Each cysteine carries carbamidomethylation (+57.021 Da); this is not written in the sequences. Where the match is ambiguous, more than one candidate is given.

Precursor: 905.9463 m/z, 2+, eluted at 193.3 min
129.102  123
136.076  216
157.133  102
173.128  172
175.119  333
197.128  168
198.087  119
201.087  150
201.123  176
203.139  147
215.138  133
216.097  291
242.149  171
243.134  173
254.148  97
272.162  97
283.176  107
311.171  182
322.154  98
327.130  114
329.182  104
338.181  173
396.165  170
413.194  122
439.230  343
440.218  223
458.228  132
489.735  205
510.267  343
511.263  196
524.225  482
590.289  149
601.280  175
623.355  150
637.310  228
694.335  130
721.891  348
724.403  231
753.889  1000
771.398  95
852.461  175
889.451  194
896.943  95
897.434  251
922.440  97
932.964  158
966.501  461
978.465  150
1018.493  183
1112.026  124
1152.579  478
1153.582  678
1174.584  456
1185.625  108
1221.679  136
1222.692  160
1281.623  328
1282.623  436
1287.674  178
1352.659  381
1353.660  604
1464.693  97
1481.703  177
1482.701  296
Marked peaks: {"y1 +R": 175.119, "y6": 590.289, "y8 +WL": 889.451, "y9 +E": 1018.493, "y11 +GV": 1174.584, "y12 +I": 1287.674, "b3 +(pyro)-QFH": 396.165, "b4 +Q": 524.225, "b5 +I": 637.310, "b6 +G": 694.335, "b8 +VE": 922.440, "parent-H2O^2+": 896.943, "parent-NH3^2+": 897.434, "LGA internal": 242.149, "FHQ internal": 413.194}
Top hit: (pyro)-QFHQIGVEWLGAESAR, strong
Precursor mass error: -1.0 ppm
Cleavages seen: 8 of 15
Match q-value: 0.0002
Order not fixed by the main ion series: Q1-H3, W9-L10, G11-A15
Likely also present: GASLEAEWNQTLATYR (2+, m/z 905.44): b3 216.097, b4 329.182, y2 338.181, y3 439.230, y4 510.267, y5 623.355, y6 724.403, y7 852.461, y8 966.501, y9 1152.579, y10 1281.623, y11 1352.659, y12 1481.703

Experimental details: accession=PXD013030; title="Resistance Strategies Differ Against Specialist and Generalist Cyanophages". Experimental condition: organism: Synechococcus; treatment: uninfected. Proteolytic enzyme: trypsin. Instrument used: Q Exactive. Fragmentation used: HCD.